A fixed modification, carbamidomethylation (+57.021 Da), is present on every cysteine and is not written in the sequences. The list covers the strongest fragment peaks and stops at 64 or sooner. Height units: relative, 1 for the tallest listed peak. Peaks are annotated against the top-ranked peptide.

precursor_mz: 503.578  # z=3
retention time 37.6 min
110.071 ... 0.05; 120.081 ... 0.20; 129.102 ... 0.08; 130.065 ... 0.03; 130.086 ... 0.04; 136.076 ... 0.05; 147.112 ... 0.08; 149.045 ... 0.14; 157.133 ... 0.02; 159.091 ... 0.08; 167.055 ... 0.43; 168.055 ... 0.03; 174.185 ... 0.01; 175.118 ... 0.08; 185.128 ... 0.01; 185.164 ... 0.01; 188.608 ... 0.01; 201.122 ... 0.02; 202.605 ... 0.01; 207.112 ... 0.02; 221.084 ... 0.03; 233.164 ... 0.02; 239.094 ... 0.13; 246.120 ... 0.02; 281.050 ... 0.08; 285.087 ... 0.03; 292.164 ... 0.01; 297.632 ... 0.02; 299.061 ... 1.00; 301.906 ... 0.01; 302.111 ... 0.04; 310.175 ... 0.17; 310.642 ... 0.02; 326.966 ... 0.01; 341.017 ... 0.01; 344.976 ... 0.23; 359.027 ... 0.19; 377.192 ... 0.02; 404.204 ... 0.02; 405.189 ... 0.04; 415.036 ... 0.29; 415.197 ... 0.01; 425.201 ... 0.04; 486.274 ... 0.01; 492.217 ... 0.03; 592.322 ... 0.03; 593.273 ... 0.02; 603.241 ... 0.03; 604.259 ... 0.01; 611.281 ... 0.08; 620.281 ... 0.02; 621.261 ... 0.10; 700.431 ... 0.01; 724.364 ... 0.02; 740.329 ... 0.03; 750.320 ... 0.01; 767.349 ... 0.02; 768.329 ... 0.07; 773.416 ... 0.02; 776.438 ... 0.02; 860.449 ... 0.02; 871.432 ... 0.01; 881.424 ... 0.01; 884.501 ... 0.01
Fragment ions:
110.071: imm H
120.081: imm F
129.102: y1-H2O
130.086: y1-NH3
136.076: imm Y
147.112: y1
159.091: imm W
202.605: b4-H2O^2+
246.120: b5-H2O^2+
292.164: y2-H2O
297.632: y4-NH3^2+
310.175: y2
310.642: b6-H2O^2+
404.204: b4-H2O
405.189: b4-NH3
415.197: int. IWD
425.201: y3
492.217: b5-NH3
593.273: y4-H2O
611.281: y4
620.281: b6-H2O
621.261: b6-NH3
724.364: y5
767.349: b7-H2O
768.329: b7-NH3
871.432: y6
Top candidate: QGVHSEFIWDYK
Certainty: 0.99
Theoretical neutral mass: 1507.7096 Da | Matched intensity: 29% | Precursor neutral mass: 1507.712 Da | Residues whose order the peaks leave open: Q1-E6

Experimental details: Digestion: trypsin. The spectra come from Q Exactive, and fragmentation was by HCD.